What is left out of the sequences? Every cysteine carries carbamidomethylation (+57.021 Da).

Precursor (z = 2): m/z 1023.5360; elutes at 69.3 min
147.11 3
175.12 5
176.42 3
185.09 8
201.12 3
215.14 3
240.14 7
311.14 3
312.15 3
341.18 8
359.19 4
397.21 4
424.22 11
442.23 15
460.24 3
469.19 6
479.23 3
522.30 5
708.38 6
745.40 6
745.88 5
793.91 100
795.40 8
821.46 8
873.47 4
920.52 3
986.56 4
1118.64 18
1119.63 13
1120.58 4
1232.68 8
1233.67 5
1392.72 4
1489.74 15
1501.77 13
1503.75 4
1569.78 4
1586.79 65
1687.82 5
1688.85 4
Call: GSLTTPPCNPTVLWTVFR (confidence 99%)
PTMs: only the fixed ones
Precursor mass error: +8.3 ppm
Protein's organism: Homo sapiens
Neutral mass: 2045.057 Da
Fragment ions: 175.12 is y1 | 201.12 is SL internal | 215.14 is LT internal | 240.14 is b3-18 | 341.18 is b4-18 | 359.19 is b4 | 442.23 is b5-18 | 460.24 is b5 | 469.19 is PPCN internal | 522.30 is y4 | 708.38 is y5 | 745.40 is y12^2+ | 793.91 is y13^2+ | 821.46 is y6 | 920.52 is y7 | 1118.64 is y9 | 1232.68 is y10 | 1392.72 is y11 | 1489.74 is y12 | 1569.78 is y13-17 | 1586.79 is y13

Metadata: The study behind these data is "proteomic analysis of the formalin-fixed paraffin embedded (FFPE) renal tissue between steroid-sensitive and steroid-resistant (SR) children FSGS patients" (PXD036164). Origin (species): Homo sapiens. Cleaved with trypsin. The peptide ions were fragmented by HCD; the mass spectrometer was Q Exactive HF.